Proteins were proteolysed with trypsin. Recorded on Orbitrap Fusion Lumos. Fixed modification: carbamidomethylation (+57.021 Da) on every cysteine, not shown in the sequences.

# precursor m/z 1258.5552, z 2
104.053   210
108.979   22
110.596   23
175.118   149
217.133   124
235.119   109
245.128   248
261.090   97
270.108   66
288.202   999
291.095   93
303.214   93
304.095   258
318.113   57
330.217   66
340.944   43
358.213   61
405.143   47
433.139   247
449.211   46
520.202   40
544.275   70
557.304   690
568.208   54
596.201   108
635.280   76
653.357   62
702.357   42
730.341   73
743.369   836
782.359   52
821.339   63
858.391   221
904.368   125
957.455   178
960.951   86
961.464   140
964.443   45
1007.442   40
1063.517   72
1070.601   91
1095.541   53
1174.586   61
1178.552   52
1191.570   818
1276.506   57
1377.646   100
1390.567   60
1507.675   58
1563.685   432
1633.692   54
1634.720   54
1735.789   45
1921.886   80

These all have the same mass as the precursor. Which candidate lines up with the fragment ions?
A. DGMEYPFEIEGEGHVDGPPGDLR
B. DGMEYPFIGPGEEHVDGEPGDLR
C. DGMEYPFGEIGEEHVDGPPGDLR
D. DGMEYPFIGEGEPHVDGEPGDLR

(D)

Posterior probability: 99%
Marked peaks: 104.053 -> Imm-M | 175.118 -> y1+ | 217.133 -> internal PF-CO | 235.119 -> internal PH | 245.128 -> internal PF | 261.090 -> internal ME | 270.108 -> internal PGD | 288.202 -> y2+ | 304.095 -> b3+ | 318.113 -> internal GME | 358.213 -> internal PFI | 405.143 -> a4+ | 433.139 -> b4+ | 449.211 -> internal PHVD | 544.275 -> internal PFIGE | 557.304 -> y5+ | 568.208 -> a5+ | 596.201 -> b5+ | 635.280 -> internal PHVDGE | 743.369 -> y7+ | 782.359 -> y15++ | 858.391 -> y8+ | 957.455 -> y9+ | 960.951 -> y18++ | 1191.570 -> y11+ | 1377.646 -> y13+ | 1563.685 -> y15+